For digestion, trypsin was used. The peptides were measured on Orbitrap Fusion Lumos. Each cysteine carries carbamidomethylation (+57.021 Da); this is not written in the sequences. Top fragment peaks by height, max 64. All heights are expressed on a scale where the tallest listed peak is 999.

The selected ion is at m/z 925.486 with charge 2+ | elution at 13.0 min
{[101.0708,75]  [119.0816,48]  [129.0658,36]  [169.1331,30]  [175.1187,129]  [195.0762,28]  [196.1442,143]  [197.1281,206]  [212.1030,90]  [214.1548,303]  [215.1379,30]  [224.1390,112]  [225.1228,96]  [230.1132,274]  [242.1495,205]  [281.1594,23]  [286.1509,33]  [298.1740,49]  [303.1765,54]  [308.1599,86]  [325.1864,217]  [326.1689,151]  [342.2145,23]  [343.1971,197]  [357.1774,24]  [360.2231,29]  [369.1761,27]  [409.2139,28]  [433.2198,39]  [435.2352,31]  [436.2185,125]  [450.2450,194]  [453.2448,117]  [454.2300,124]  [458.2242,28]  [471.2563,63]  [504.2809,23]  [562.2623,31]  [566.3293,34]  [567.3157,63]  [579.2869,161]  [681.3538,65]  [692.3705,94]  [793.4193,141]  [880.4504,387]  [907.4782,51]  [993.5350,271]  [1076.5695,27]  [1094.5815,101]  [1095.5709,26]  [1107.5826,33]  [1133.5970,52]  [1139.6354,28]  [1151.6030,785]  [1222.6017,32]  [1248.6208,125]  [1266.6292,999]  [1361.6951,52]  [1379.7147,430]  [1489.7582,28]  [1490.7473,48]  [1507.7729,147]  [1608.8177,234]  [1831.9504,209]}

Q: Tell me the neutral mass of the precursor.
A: 1848.957 Da = 2 × (m/z − 1.00728).

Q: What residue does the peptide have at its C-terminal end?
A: Arginine, symbol R.

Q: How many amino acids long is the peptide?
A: Peptide length = 16 residues.

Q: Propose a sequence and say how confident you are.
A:
1) QLTQIDGTLSTIEFQR (prob. 0.99)

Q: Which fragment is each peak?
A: 175.1187 y1, 303.1765 y2, 450.2450 y3, 579.2869 y4, 692.3705 y5, 793.4193 y6, 880.4504 y7, 993.5350 y8, 1094.5815 y9, 1151.6030 y10, 1266.6292 y11, 1379.7147 y12, 1507.7729 y13, 1608.8177 y14, 242.1495 b2, 343.1971 b3, 471.2563 b4, 286.1509 y2-NH3, 433.2198 y3-NH3, 562.2623 y4-NH3, 1076.5695 y9-H2O, 1133.5970 y10-H2O, 1248.6208 y11-H2O, 1361.6951 y12-H2O, 1489.7582 y13-H2O, 1490.7473 y13-NH3, 224.1390 b2-H2O, 225.1228 b2-NH3, 325.1864 b3-H2O, 326.1689 b3-NH3, 453.2448 b4-H2O, 454.2300 b4-NH3, 566.3293 b5-H2O, 567.3157 b5-NH3, 681.3538 b6-H2O, 101.0708 a1, 214.1548 a2, 197.1281 int. LT-H2O, 212.1030 int. TQ-H2O, 215.1379 int. LT, 230.1132 int. TQ, 357.1774 int. QID, 458.2242 int. TQID

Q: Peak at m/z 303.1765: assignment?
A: The ion y2 gives the peak at m/z 303.1765; it corresponds to the last 2 residues (QR), charge 1+.

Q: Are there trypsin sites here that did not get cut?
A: The peptide contains none.